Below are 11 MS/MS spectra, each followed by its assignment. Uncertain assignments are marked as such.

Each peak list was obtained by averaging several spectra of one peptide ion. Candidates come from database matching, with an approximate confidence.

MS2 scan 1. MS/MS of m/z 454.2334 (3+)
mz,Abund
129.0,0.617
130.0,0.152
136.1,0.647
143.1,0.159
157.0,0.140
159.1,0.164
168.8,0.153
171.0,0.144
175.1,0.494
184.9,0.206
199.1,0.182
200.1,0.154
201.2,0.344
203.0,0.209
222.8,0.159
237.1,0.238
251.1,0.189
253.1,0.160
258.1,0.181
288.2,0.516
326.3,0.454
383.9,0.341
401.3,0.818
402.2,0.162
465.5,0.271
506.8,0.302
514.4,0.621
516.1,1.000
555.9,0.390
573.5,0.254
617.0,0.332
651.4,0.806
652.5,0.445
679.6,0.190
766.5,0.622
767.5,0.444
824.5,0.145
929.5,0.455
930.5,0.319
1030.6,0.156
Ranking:
  GASN[Deamidated]TYDHLIIR - confident, 99%
Mods: deamidation on N4
From protein: Ferrichrome outer membrane transporter/phage receptor (fhuA, P06971)
Location: 115-126
Protein's organism: Escherichia coli
Order taken from the database: G1-A2
Interpreted peaks:
516.1: y8++
401.3: y3+
651.4: y5+
136.1: imm Y
766.5: y6+
514.4: y4+
129.0: b2+
288.2: y2+
175.1: y1+
929.5: y7+
326.3: y5++
201.2: y3++
383.9: y6++
617.0: y10++
930.5: y7+ isotope
465.5: y7++
573.5: y9++
402.2: y3+ isotope
1030.6: y8+

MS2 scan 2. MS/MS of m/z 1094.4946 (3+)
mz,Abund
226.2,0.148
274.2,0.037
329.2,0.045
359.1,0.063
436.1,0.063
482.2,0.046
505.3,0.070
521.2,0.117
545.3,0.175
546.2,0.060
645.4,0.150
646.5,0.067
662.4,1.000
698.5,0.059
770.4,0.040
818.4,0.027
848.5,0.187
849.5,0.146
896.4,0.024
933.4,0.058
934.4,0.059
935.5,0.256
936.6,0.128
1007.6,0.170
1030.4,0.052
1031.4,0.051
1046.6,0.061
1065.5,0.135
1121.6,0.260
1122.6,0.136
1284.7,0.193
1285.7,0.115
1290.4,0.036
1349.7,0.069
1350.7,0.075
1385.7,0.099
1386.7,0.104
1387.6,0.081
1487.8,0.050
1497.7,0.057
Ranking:
  C[Carbamidomethyl]SEGSPEGFNPQLFTSGTTYDASSVPLYNR - probable, 90%
Mods: carbamidomethylation on C1
From protein: Dipeptide-binding protein (dppA, P23847)
Location: 34-63
Protein's organism: Escherichia coli
Order taken from the database: C1-S5, P6-N10, P11-Q12, L13-T18, D21-A22, S24-V25, P26-R30
Interpreted peaks:
662.4: y5+
1121.6: y10+
935.5: y8+
1284.7: y11+
848.5: y7+
645.4: y5-NH3+
1122.6: y10+ isotope
1065.5: b10+
936.6: y8+ isotope
521.2: b5+
1285.7: y11+ isotope
1386.7: b13-NH3+
1385.7: y12+
1387.6: b13-NH3+ isotope
646.5: y5-NH3+ isotope
359.1: b3-H2O+
933.4: b9-H2O+
1290.4: b12+

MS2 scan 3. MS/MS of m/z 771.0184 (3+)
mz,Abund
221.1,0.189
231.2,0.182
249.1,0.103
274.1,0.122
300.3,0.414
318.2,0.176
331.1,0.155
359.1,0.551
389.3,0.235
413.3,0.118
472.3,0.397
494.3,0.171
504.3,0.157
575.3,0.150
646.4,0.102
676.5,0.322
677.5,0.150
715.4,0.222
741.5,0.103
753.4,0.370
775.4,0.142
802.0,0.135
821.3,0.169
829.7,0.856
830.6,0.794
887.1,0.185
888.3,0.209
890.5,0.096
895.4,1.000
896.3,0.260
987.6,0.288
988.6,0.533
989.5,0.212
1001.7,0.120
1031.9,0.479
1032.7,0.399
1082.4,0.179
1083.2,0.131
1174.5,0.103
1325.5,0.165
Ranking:
  FTSWMGGDRDGNPN[Deamidated]VTADITR - confident, 98%
Mods: deamidation on N14
From protein: Phosphoenolpyruvate carboxylase (ppc, P00864)
Location: 245-265
Protein's organism: Escherichia coli
Order taken from the database: G6-D8, R9-N12, I19-R21
Interpreted peaks:
895.4: y17++
829.7: y16++
988.6: y18++
1031.9: y19++
676.5: y6+
987.6: y9+
389.3: y3+
715.4: y13++
221.1: a2+
231.2: b2-H2O+
1082.4: y20++
318.2: b3-H2O+
494.3: y9++ or a4+
504.3: y4+
677.5: y6+ isotope
575.3: y5+
775.4: y7+
249.1: b2+
890.5: y8+

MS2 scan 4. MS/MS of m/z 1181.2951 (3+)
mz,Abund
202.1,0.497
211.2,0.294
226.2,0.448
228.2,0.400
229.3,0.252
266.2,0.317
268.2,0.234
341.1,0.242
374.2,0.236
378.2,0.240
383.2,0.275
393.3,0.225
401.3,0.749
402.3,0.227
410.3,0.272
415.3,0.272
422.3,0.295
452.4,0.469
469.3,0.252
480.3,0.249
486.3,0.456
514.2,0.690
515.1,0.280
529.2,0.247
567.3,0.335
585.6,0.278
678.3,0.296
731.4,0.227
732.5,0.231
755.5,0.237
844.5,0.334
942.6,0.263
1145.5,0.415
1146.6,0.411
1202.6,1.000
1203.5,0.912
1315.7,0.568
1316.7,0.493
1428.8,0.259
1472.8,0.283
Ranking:
  AITDLPLPQPVVNNPSVMINLIGSDVNYDWL[Label:13C(6)]K - probable, 90%
Mods: a heavy SILAC label on L31
From protein: N5-carboxyaminoimidazole ribonucleotide synthase (purK, P09029)
Location: 265-296
Protein's organism: Escherichia coli
Order taken from the database: A1-D4, P6-N14, P15-N20, S24-V26, N27-Y28, L31-K32
Interpreted peaks:
1202.6: y10+
1203.5: y10+ isotope
401.3: b4+
514.2: b5+
1315.7: y11+
1316.7: y11+ isotope
452.4: y3+
486.3: a5+
1145.5: y9+
567.3: y4+
844.5: y6+
266.2: y2+
1472.8: b14+
515.1: b5+ isotope
383.2: b4-H2O+
1428.8: y12+
268.2: b3-H2O+
402.3: b4+ isotope

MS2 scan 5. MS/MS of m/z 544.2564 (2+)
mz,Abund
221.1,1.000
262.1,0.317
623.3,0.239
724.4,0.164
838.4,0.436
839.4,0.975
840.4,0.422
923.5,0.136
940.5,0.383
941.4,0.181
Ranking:
  FTN[Deamidated]TSGFANK - confident, 98%
Mods: deamidation on N3
From protein: Outer membrane porin F (ompF, P02931)
Location: 266-275
Protein's organism: Escherichia coli
Order taken from the database: S5-N9
Interpreted peaks:
221.1: a2+
839.4: y8+
840.4: y8+ isotope
940.5: y9+
623.3: y6+
941.4: b9+
724.4: y7+
923.5: b9-H2O+ or y9-NH3+

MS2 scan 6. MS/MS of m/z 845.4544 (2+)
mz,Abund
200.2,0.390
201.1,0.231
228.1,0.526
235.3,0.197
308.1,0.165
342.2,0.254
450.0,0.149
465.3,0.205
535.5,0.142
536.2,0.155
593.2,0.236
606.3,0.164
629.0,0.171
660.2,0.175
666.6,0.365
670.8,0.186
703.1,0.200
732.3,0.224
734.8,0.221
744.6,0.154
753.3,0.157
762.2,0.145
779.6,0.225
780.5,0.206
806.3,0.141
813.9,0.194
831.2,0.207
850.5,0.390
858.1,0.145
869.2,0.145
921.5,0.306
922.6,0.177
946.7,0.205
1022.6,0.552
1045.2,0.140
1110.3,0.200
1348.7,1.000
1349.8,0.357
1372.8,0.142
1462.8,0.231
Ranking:
  NINPTQTAAWQAL[Label:13C(6)]QK - confident, 99%
Mods: a heavy SILAC label on L13
From protein: Glucose-6-phosphate isomerase (pgi, P0A6T1)
Location: 3-17
Protein's organism: Escherichia coli
Order taken from the database: N1-I2, P4-Q6, A9-Q11, A12-K15
Interpreted peaks:
1348.7: y12+
1022.6: y9+
228.1: b2+
200.2: a2+
850.5: y7+
1349.8: y12+ isotope
921.5: y8+
342.2: b3+
1462.8: y13+
779.6: y6+ or y14-H2O++
465.3: y4+
922.6: y8+ isotope

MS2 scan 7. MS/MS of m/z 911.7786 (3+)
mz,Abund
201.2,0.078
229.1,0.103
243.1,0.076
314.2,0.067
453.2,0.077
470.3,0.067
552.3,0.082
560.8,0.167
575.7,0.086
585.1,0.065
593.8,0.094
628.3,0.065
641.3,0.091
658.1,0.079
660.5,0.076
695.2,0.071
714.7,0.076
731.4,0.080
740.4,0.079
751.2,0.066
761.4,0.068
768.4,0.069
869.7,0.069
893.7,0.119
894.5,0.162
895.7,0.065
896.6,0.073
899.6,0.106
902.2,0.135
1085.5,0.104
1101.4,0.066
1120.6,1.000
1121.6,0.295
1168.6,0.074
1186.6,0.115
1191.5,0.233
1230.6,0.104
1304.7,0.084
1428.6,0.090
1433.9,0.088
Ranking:
  QN[Deamidated]AGVVGQDSETIELAPEYAEAIATR - probable, 85%
Mods: deamidation on N2
Order taken from the database: Q1-G7, Q8-I13, P17-E18, E21-R26
Interpreted peaks:
1120.6: y10+
1121.6: y10+ isotope
1191.5: y11+
560.8: y10++
894.5: y8+
1433.9: y13+
1304.7: y12+
552.3: b6-H2O+
731.4: y7+
453.2: b5-H2O+
660.5: y6+
314.2: b7++

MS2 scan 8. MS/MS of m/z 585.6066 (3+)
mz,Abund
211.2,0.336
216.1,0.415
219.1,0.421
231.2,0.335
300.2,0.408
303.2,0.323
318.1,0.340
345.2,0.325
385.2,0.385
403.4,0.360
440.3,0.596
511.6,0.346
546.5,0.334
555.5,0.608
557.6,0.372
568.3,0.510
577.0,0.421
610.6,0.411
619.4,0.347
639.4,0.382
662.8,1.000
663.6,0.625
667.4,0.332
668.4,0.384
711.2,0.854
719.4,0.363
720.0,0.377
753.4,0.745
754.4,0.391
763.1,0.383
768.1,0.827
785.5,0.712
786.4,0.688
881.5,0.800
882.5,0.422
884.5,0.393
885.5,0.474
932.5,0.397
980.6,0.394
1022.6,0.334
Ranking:
  N[Deamidated]N[Deamidated]SLSQEVQNAQHQR - confident, 99%
Mods: deamidation on N1 and deamidation on N2
From protein: Cell division protein ZapB (zapB, P0AF36)
Location: 36-50
Protein's organism: Escherichia coli
Order taken from the database: Q14-R15
Interpreted peaks:
662.8: y11++
881.5: y7+
753.4: y6+
555.5: y9++
440.3: y3+
568.3: y4+
882.5: y7+ isotope
980.6: y8+
754.4: y6+ isotope
763.1: y13++
639.4: y5+
719.4: y12++
619.4: y10++
318.1: b3+
231.2: b2+
303.2: y2+

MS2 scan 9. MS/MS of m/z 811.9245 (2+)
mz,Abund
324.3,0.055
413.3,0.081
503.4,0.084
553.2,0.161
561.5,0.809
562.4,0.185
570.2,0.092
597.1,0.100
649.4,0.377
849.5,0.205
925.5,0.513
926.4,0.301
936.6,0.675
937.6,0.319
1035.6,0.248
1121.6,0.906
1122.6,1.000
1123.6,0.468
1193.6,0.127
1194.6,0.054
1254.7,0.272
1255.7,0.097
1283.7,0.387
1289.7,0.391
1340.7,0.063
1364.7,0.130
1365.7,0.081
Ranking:
  QLQMSVSSISQTVSK - probable, 90%
Mods: none
From protein: HTH-type transcriptional activator AaeR (aaeR, P67662)
Location: 25-39
Protein's organism: Escherichia coli
Order taken from the database: Q1-M4, S8-I9, Q11-K15
Interpreted peaks:
1122.6: y11+
936.6: y9+
1123.6: y11+ isotope
649.4: y6+
937.6: y9+ isotope
1035.6: y10+
849.5: y8+
562.4: y5+
1364.7: y13-NH3+
570.2: b5-H2O+
1365.7: y13-NH3+ isotope

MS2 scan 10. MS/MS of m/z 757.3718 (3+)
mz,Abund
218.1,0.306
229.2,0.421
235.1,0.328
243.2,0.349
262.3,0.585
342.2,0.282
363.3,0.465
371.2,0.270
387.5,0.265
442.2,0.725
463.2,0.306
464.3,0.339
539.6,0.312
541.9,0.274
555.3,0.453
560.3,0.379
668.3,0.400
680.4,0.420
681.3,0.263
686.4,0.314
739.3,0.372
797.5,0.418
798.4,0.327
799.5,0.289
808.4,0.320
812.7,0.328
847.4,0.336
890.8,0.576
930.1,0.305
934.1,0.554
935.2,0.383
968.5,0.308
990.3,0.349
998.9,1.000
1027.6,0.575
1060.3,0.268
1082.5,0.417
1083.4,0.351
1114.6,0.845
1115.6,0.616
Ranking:
  IDGN[Deamidated]YGIILEVNC[Carbamidomethyl]QTDFVAK - probable, 90%
Mods: deamidation on N4 and carbamidomethylation on C13
From protein: Elongation factor Ts (tsf, P0A6P1)
Location: 66-85
Protein's organism: Escherichia coli
Order taken from the database: I1-D2, G3-I8, L9-V11, T15-D16, F17-V18, A19-K20
Interpreted peaks:
229.2: b2+
680.4: y6+
1082.5: y9+
1083.4: y9+ isotope
464.3: y4+
847.4: b8+
808.4: y7+
968.5: y8+
218.1: y2+
541.9: y9++

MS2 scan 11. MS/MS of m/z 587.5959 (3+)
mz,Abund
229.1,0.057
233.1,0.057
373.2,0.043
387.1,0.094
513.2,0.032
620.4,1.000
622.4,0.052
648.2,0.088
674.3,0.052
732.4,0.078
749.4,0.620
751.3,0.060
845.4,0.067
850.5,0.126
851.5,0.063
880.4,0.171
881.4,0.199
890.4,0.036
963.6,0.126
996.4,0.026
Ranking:
  QSMGFDTNMEGGFLAR - possible, 60%
Interpreted peaks:
620.4: y6+
749.4: y7+
881.4: b8+
880.4: y8+
387.1: b4-NH3+
648.2: b6-H2O+
732.4: y7-NH3+
229.1: y2-NH3+

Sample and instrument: The sample analysed here came from Escherichia coli. Fragmented using HCD. Expect fragment mass errors of up to 0.5 m/z.